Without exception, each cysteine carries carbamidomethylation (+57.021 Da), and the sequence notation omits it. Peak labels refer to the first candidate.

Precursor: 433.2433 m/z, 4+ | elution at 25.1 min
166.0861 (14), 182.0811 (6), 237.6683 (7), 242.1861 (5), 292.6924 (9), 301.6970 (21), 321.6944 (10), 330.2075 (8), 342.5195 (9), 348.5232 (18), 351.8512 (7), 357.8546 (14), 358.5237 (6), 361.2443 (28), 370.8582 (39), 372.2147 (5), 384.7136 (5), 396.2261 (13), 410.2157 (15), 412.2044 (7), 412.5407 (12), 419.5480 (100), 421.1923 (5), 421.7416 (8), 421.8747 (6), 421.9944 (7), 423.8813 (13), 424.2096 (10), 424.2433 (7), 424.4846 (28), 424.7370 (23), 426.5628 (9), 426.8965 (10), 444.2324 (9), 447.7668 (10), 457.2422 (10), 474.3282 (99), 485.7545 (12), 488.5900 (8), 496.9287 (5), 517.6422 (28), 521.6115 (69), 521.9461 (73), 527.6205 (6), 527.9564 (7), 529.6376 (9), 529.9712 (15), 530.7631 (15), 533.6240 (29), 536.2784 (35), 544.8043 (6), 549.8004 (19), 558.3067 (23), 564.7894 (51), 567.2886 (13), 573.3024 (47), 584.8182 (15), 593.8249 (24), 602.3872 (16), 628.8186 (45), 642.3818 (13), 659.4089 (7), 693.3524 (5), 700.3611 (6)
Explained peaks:
361.2443 y(3)+ +KTL
474.3282 y(4)+ +I
237.6683 y(4)++
602.3872 y(5)+ +Q
301.6970 y(5)++
659.4089 y(6)+ +G
330.2075 y(6)++
496.9287 y(13)+++
242.1861 b(2)+ +LK
485.7545 b(8)++
536.2784 b(9)++ +T
357.8546 b(9)+++
564.7894 b(10)++ +G
628.8186 b(11)++ +Q
419.5480 b(11)+++
457.2422 b(12)+++ +I
533.6240 b(14)+++ +KT
292.6924 y(5)-H2O++
642.3818 y(6)-NH3+
321.6944 y(6)-NH3++
372.2147 y(7)-NH3++
Call: LKPKMENETGQIKTL (very strong)
Mods: none
Monoisotopic mass: 1728.9444 Da
Precursor mass error: -0.2 ppm
Intensity explained: 44%
Bonds covered: 7 of 14
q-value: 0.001
Species: Chlamydomonas reinhardtii
Specificity: one end was not made by the enzyme

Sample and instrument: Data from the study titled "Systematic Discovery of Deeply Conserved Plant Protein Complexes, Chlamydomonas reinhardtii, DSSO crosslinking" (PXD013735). The sample was prepared from Chlamydomonas reinhardtii. Conditions of this sample: run type: fraction series; strain: UTEX 90; material: whole-cell native extract; treatment: DSSO crosslinking (0.5 mM, 1 hour); extract: size exclusion chromatography fraction of native extract; fraction: SEC fraction 15. The peptides come from proteins digested with chymotrypsin. Instrument used: Orbitrap Fusion Lumos. Fragmentation used: CID.